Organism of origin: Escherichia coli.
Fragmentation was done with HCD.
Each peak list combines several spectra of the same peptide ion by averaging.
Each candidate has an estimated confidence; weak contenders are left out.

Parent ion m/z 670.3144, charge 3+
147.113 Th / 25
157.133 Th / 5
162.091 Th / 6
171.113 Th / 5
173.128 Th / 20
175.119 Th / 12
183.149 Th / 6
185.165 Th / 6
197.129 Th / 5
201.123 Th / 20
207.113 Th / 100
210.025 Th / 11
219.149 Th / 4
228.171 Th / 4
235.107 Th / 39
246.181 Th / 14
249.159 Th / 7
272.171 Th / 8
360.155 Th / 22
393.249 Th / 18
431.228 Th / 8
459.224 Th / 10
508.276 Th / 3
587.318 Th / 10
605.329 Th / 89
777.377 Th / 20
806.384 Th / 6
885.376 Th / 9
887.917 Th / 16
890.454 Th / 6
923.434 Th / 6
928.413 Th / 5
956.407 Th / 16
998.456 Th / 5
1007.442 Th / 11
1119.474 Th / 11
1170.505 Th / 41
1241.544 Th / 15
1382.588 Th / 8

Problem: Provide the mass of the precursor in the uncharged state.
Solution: Neutral mass: 2007.921 Da; formula: (m/z − 1.00728) × 3.

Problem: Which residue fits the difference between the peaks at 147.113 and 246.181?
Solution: The separation is 99.068, consistent with valine (V) at residue mass 99.068.

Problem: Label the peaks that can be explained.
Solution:
- y1 +K, 147.113
- y2 +V, 246.181
- y3 +F, 393.249
- y3 2+, 197.129
- y4 +D, 508.276
- y5 +P, 605.329
- y7 +GD, 777.377
- y8 +L, 890.454
- y14 2+, 806.384
- y15 2+ +Y, 887.917
- y16 2+ +A, 923.434
- b2 +YA, 235.107
- b8, 956.407
- b9 +Y, 1119.474
- y2-H2O, 228.171
- y5-H2O, 587.318
- a2, 207.113
- a8, 928.413
- internal LG, 171.113
- internal PDF, 360.155
- internal PDFV, 459.224

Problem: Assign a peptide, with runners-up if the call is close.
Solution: YAYADRSEYLGDPDFVK - 99%

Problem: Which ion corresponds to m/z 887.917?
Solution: It is y15 2+ at m/z 887.917: the last 15 residues (YADRSEYLGDPDFVK), charge 2+.

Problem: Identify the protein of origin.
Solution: Glutathione hydrolase proenzyme (ggt, P18956), residues 332 to 348.

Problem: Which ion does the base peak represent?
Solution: It is a2 at m/z 207.113: the first 2 residues (YA), charge 1+, minus CO.